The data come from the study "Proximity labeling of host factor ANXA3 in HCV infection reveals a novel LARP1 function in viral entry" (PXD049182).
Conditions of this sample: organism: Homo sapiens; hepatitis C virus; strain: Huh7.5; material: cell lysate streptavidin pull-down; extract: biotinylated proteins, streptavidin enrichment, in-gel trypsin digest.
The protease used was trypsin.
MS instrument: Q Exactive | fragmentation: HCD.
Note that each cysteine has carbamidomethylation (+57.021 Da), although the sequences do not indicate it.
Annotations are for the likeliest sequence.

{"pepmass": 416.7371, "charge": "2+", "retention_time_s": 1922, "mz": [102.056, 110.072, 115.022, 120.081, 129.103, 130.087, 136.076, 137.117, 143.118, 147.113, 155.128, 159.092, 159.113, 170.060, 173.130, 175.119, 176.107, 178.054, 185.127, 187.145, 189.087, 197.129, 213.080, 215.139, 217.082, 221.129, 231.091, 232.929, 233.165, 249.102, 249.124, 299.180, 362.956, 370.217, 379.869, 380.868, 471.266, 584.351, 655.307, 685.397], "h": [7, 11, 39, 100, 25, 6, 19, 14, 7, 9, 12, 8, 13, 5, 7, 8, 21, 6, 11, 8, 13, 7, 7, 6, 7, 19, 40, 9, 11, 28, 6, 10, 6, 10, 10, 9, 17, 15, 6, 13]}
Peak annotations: y1 155.128; y3 299.180; y4 370.217; y5 471.266; y6 584.351; y7 685.397; b2 249.124; y1-H2O 137.117; a2 221.129; F immonium 120.081
Best match: FTITAGSK[+8.0142] 99%
Modified residues: a heavy SILAC label on K8
Calculated monoisotopic mass: 831.4582 Da
Mass error: +1.8 ppm
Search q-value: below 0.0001
Observed mass: 831.460 Da
Residues whose order the peaks leave open: G6-S7